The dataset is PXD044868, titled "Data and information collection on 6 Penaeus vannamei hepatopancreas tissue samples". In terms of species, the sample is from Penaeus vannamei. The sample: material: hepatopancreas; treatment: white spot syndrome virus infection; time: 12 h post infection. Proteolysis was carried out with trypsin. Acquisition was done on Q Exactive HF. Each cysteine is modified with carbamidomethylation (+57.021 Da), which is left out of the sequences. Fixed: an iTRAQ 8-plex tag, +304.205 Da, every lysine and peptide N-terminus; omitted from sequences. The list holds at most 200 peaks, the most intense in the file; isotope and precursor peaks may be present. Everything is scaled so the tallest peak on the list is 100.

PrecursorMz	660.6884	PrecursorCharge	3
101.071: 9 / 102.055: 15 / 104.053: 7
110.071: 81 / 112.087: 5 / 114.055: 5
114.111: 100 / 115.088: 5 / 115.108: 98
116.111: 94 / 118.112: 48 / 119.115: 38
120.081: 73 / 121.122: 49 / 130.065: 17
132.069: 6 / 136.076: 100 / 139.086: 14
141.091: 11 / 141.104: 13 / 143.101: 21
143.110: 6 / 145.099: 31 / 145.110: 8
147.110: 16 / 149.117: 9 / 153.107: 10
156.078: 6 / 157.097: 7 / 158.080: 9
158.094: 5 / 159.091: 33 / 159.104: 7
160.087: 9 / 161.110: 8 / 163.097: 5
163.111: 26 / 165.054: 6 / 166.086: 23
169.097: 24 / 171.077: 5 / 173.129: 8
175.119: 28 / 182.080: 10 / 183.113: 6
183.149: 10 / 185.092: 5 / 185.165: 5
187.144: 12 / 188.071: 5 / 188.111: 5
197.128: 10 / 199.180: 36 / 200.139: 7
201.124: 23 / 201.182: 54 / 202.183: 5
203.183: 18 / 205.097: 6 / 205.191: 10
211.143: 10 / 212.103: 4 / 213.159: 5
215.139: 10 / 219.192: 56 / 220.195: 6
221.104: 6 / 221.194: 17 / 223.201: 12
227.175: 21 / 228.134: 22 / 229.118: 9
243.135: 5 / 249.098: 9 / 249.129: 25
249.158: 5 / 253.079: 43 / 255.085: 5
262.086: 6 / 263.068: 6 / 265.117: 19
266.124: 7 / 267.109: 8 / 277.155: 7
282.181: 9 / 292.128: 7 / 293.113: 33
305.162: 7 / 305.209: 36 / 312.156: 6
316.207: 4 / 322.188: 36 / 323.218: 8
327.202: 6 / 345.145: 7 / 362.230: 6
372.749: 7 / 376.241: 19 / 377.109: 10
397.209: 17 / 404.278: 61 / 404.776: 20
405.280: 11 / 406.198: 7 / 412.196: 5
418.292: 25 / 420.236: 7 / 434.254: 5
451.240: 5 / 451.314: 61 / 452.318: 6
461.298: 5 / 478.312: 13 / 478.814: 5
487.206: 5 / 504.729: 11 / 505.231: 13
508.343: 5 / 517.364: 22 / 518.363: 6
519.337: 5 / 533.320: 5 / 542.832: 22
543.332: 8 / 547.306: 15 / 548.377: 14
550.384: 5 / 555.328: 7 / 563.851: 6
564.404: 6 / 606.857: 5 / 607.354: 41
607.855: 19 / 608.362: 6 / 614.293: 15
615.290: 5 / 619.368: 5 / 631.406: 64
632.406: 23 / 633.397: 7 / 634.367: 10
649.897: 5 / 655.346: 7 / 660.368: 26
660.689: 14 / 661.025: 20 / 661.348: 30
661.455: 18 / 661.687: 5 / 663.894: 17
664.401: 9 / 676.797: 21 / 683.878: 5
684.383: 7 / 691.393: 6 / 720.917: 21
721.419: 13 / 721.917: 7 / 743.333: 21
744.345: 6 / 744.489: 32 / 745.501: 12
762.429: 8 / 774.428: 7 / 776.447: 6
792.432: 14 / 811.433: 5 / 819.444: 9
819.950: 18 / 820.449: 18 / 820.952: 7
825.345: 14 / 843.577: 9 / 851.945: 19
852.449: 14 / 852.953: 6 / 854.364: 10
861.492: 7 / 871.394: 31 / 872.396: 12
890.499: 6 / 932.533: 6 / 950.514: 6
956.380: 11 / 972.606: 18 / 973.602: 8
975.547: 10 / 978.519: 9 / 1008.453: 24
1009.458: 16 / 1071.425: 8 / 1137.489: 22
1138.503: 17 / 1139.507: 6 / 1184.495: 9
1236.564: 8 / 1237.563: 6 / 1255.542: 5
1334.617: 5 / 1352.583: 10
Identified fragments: [(136.076, "immonium Y"), (114.111, "reporter ion"), (115.108, "reporter ion"), (116.111, "reporter ion"), (110.071, "immonium H"), (631.406, "b3"), (404.278, "b1"), (121.122, "reporter ion"), (118.112, "reporter ion"), (119.115, "reporter ion"), (322.188, "y2"), (744.489, "b4"), (871.394, "y6"), (175.119, "y1"), (1008.453, "y7"), (632.406, "b3+i"), (1137.489, "y8"), (517.364, "b2"), (743.333, "y5"), (661.025, "precursor^3+i"), (972.606, "b6"), (1009.458, "y7+i"), (102.055, "immonium E"), (614.293, "y4"), (660.689, "precursor^3"), (505.231, "y7^2+i"), (872.396, "y6+i"), (405.280, "b1+i"), (504.729, "y7^2"), (854.364, "y6-NH3"), (101.071, "immonium Q"), (1236.564, "y9"), (973.602, "b6+i"), (684.383, "b9^2+i"), (555.328, "b7^2"), (305.162, "y2-NH3"), (327.202, "int. NLV"), (1237.563, "y9+i"), (518.363, "b2+i"), (112.087, "immonium R-NH3"), (158.094, "y1-NH3"), (619.368, "b8^2"), (683.878, "b9^2")]
Likeliest peptide: VINLVEHQEYEFR 99%
Mods: only the fixed ones
Molecular formula: C83[13C]7H138N23[15N]O26
Calculated monoisotopic mass: 1979.0419 Da
Error: +0.7 ppm
Matched intensity: 38%
Backbone bonds with an ion: 11 of 12
Organism: Penaeus vannamei
Precursor neutral mass: 1979.043 Da
Stretches of unproven order: Y10-E11